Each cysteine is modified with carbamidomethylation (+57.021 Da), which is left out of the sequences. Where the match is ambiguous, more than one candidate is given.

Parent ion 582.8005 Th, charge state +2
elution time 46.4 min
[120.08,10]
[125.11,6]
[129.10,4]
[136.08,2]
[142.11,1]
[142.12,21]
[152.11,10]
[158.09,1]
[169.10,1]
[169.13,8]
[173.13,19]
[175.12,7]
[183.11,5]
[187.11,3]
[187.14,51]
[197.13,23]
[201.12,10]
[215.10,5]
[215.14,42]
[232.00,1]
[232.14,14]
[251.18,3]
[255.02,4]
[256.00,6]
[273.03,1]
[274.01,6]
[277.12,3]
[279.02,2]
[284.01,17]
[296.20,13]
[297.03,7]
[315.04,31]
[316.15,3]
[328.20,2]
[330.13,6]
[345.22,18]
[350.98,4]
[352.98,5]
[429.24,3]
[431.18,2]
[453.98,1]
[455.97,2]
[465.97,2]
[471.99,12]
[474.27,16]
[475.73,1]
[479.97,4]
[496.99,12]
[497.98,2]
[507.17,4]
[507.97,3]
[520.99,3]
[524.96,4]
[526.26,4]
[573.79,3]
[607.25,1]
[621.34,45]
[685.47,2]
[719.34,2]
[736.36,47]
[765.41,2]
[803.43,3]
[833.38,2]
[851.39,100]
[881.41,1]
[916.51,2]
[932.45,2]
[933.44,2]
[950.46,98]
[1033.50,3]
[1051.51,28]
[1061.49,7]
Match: LTVDDFEIGR, 99%
Modifications: none
Chemical formula: C51H81N13O18
Calculated mass: 1163.5823 Da
Error: +3.6 ppm
Bonds covered: 9 of 9
Taxon: Homo sapiens
Observed mass: 1163.586 Da
Stretches of unproven order: none
Ions assigned: 851.39 [y7] | 950.46 [y8] | 187.14 [a2] | 736.36 [y6] | 621.34 [y5] | 215.14 [b2] | 1051.51 [y9] | 197.13 [b2-H2O] | 173.13 [internal TV-CO] | 345.22 [y3] | 474.27 [y4] | 232.14 [y2] | 296.20 [b3-H2O] | 120.08 [immonium F] | 201.12 [internal TV] | 175.12 [y1] | 330.13 [internal VDD] | 215.10 [internal VD] | 183.11 [internal TV-H2O] | 507.17 [internal DDFE] | 526.26 [y9++] | 316.15 [internal TVD] | 429.24 [b4] | 1033.50 [y9-H2O] | 573.79 [parent-H2O++] | 277.12 [internal FE] | 187.11 [internal VD-CO] | 328.20 [y3-NH3] | 833.38 [y7-H2O] | 932.45 [y8-H2O] | 933.44 [y8-NH3] | 719.34 [y6-NH3] | 158.09 [y1-NH3] | 475.73 [y8++]

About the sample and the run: In terms of species, the sample is from Homo sapiens. Digest: trypsin. Fragmentation | HCD.